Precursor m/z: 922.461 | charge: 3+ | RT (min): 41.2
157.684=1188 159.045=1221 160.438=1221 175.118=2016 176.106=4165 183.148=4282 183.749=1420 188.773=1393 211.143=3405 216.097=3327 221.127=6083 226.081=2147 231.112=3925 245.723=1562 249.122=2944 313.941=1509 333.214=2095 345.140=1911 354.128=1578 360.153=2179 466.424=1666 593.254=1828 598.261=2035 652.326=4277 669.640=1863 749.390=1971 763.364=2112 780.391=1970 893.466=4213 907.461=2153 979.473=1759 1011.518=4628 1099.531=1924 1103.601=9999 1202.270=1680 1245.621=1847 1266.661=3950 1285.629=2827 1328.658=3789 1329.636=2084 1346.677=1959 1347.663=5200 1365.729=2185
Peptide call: FTENTPIAM(ox)HELVYPILQGFDSVK (confidence 0.90)
Molecular formula: C127H193N29O38S | Theoretical neutral mass: 2764.3782 Da | Explained intensity: 52% | Backbone bonds with an ion: 9 of 23 | Protein's organism: Flavobacterium johnsoniae | Neutral mass: 2764.361 Da
Ion assignments: 1103.601 y(10), 221.127 a(2), 183.148 internal-PI-CO, 652.326 y(6), 893.466 y(8), 1266.661 y(11), 231.112 b(2)-H2O, 211.143 internal-PI, 216.097 internal-NT, 249.122 b(2), 1365.729 y(12), 360.153 b(3)-H2O, 763.364 y(7)-NH3, 333.214 y(3), 780.391 y(7), 345.140 internal-TEN, 593.254 b(5)

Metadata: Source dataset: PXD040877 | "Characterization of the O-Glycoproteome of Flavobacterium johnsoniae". The sample was obtained from Flavobacterium johnsoniae UW101. Conditions of this sample: strain: UW101; material: soluble fraction; extract: SDS-PAGE gel bands, trypsin digest. The digestion used trypsin. Which instrument? Orbitrap Fusion Lumos.